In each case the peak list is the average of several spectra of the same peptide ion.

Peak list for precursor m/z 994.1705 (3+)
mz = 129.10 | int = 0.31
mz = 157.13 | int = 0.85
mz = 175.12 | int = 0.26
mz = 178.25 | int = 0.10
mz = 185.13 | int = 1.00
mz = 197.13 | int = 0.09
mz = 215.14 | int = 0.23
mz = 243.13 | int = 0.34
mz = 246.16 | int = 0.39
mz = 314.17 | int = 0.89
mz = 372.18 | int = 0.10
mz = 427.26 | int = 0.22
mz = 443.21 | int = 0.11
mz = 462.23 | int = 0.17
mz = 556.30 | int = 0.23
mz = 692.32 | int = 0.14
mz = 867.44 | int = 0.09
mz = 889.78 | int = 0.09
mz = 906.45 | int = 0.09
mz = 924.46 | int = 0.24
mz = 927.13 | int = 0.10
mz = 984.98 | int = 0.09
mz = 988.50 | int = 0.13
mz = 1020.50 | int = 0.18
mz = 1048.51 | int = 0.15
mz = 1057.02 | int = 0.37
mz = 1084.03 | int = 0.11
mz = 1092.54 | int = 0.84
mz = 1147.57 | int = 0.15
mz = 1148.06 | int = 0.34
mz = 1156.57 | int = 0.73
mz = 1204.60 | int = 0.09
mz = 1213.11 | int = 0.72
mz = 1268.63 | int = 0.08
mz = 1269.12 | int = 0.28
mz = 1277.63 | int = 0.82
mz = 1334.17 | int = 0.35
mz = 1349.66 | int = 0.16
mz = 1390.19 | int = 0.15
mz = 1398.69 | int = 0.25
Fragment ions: y1 +R (175.12) | y2 +A (246.16) | y4 +SE (462.23) | y6 +TE (692.32) | y8 +TL (906.45) | y9 +N (1020.50) | y12 +SLE (1349.66) | y15²⁺ +LRD (867.44) | y16²⁺ +N (924.46) | y18²⁺ +QH (1057.02) | y19²⁺ +A (1092.54) | y20²⁺ +Q (1156.57) | y21²⁺ +L (1213.11) | y22²⁺ +E (1277.63) | y23²⁺ +I (1334.17) | y23³⁺ (889.78) | y24²⁺ +E (1398.69) | b2 +AL (185.13) | b3 +E (314.17) | b4 +I (427.26) | b5 +E (556.30) | y18-NH3²⁺ (1048.51) | y19-NH3²⁺ (1084.03) | y20-H2O²⁺ (1147.57) | y20-NH3²⁺ (1148.06) | y21-NH3²⁺ (1204.60) | y22-H2O²⁺ (1268.63) | y22-NH3²⁺ (1269.12) | y24-NH3²⁺ (1390.19) | a2 (157.13) | precursor-NH3³⁺ (988.50) | internal TL-H2O (197.13) | internal TL (215.14) | internal LE (243.13) | internal EIE (372.18)
Best candidate: ALEIELQAQHNLRDSLENTLTESEAR - near certain, 99%
PTMs: none; Molecular formula: C124H206N38O47; Explained intensity: 94%; Bond coverage: 16 of 25

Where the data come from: Derived from Homo sapiens. The data were collected using HCD fragmentation.